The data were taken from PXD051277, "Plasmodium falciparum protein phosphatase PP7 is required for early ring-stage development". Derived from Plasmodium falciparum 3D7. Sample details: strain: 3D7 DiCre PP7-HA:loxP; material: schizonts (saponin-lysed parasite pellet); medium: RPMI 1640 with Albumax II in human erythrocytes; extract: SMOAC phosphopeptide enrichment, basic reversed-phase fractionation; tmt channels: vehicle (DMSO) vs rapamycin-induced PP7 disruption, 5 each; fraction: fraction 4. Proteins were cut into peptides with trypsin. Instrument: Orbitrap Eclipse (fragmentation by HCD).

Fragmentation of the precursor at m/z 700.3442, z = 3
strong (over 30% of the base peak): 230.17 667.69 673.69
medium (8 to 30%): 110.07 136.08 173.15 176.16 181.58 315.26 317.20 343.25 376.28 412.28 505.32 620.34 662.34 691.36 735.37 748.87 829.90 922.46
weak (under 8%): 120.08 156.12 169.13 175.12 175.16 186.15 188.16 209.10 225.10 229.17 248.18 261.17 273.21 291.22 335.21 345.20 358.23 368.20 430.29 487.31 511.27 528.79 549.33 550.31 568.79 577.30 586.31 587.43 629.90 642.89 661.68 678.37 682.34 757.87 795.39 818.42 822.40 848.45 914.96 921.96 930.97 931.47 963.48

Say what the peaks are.
376.28 → y(1)
505.32 → y(2)
620.34 → y(3)
735.37 → y(4)
848.45 → y(5)
963.48 → y(6)
662.34 → y(9)^2+
795.39 → y(11)^2+
343.25 → b(1)
487.31 → y(2)-18
829.90 → y(12)-98^2+
412.28 → b(2)-98
549.33 → b(3)-98
678.37 → b(4)-98
368.20 → b(5)-98^2+
577.30 → b(8)-98^2+
691.36 → b(10)-98^2+
748.87 → b(11)-98^2+
315.26 → a(1)
667.69 → p-98^3+
110.07 → imm. H
120.08 → imm. F
230.17 → cleaved tag

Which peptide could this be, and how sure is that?
(+229.16)-LS(+79.97)HEGFRDIDDEK(+229.16), probability 0.99

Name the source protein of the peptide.
26S protease regulatory subunit 6A, putative (PF3D7_1130400, Q8II60), residues 105 to 117.

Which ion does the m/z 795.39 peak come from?
The annotation at m/z 795.39 is y(11)^2+, which stands for the last 11 residues (HEGFRDIDDEK), charge 2+.